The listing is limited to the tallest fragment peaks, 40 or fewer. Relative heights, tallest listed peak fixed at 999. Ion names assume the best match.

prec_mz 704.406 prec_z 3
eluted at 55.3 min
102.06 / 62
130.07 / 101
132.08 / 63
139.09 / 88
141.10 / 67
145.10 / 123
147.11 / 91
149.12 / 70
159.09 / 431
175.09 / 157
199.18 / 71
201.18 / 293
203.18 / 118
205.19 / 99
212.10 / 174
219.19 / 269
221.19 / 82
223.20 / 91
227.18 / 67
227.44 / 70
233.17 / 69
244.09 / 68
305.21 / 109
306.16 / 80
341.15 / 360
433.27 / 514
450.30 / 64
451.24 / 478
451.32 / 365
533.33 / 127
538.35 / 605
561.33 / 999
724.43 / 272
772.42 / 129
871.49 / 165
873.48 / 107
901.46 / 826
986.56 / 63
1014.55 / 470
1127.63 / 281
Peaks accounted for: [(451.32, "y1 +K(+304.21)"), (538.35, "y2 +S"), (724.43, "y3 +W"), (871.49, "y4 +F"), (433.27, "b1 +(+304.21)-Q"), (561.33, "b2 +Q"), (772.42, "b4 +PN"), (901.46, "b5 +E"), (1014.55, "b6 +I"), (1127.63, "b7 +L"), (533.33, "a2"), (199.18, "internal IL-CO"), (212.10, "internal PN"), (227.18, "internal IL"), (244.09, "internal NE"), (341.15, "internal PNE"), (102.06, "E immonium"), (159.09, "W immonium"), (305.21, "cleaved tag")]
Shortlist:
  (+304.21)-QQPNEILIFWSK(+304.21): 99%
PTMs: an iTRAQ 8-plex tag on the N-terminus and an iTRAQ 8-plex tag on K12
Formula: C85[13C]14H155N23[15N]2O25
Calculated mass: 2110.2036 Da
Intensity explained: 70%
Backbone bonds with an ion: 10 of 11
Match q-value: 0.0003

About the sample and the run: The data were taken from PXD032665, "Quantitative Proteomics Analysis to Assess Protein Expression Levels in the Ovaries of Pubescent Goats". Sample origin: Capra hircus. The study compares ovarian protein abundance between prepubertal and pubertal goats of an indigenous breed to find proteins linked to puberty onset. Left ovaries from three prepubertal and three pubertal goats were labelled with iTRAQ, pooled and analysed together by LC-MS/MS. Digestion protease: trypsin. Data acquired on Q Exactive HF.